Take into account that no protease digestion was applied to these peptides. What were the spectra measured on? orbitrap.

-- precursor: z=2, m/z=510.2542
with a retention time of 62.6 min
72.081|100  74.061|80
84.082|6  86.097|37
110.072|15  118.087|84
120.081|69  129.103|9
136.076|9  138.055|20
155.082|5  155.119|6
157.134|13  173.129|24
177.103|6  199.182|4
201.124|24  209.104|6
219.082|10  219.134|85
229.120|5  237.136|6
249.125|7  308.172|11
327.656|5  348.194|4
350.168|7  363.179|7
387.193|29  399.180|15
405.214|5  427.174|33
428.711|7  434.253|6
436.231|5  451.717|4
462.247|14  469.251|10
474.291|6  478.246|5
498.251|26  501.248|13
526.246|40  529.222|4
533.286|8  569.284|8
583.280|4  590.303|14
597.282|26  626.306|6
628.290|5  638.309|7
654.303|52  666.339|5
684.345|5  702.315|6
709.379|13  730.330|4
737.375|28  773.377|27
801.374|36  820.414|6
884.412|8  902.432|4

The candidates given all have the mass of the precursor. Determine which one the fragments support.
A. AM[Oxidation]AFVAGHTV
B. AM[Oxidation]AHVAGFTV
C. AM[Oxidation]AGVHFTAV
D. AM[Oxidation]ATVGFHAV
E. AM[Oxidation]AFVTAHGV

It's B: AM[Oxidation]AHVAGFTV. Matched ions (b and y): 6 for A, 11 for B, 5 for C, 4 for D and 4 for E.

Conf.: near certain
Interpreted peaks:
V immonium: 72.081
T immonium: 74.061
H immonium: 110.072
y(1): 118.087
F immonium: 120.081
b(2)-CH4SO: 155.082
y(2)-H2O: 201.124
int. AH: 209.104
b(2): 219.082
y(2): 219.134
int. HV: 237.136
int. FT: 249.125
int. AHV: 308.172
b(7)++: 327.656
y(3)-H2O: 348.194
b(4)-CH4SO: 363.179
a(4): 399.180
y(4)-H2O: 405.214
b(4): 427.174
b(9)++: 451.717
b(5)-CH4SO: 462.247
a(5): 498.251
prec-H2O++: 501.248
b(5): 526.246
b(6)-CH4SO: 533.286
a(6): 569.284
b(7)-CH4SO: 590.303
b(6): 597.282
a(7): 626.306
b(7): 654.303
b(8)-CH4SO: 737.375
a(8): 773.377
b(8): 801.374
b(9)-H2O: 884.412
b(9): 902.432